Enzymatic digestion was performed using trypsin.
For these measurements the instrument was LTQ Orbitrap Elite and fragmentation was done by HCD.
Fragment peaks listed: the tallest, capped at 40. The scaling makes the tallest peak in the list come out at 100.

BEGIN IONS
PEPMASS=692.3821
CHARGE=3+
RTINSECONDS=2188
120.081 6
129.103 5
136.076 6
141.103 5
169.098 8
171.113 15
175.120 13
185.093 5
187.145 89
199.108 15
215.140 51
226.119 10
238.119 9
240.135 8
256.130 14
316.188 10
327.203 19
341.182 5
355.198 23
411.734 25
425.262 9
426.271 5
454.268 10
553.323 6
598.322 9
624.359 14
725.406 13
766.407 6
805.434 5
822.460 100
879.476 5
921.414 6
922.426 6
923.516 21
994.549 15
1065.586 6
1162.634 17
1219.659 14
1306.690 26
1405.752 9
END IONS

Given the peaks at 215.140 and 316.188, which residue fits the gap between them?
Taking the difference yields 101.048, in agreement with threonine (T), residue mass 101.048.

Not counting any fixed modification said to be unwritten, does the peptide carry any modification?
None to report.

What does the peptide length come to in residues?
It has 21 residues.

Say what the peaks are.
internal PA-CO 141.10
internal PA 169.10
internal TP-CO 171.11
y(1) 175.12
a(2) 187.15
internal TP 199.11
b(2) 215.14
internal GPA 226.12
internal PTG-H2O 238.12
internal PAA 240.14
internal PTG 256.13
b(3) 316.19
internal VSGP 341.18
internal PTGV 355.20
y(7)++ 411.73
y(3) 425.26
internal PTGVV 454.27
y(4) 553.32
y(5) 624.36
y(6) 725.41
y(7)-NH3 805.43
y(7) 822.46
y(8) 923.52
y(9) 994.55
y(10) 1065.59
y(11) 1162.63
y(12) 1219.66
y(13) 1306.69
y(14) 1405.75

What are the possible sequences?
TLTPTGVVSGPAATPTAQHLR (99%)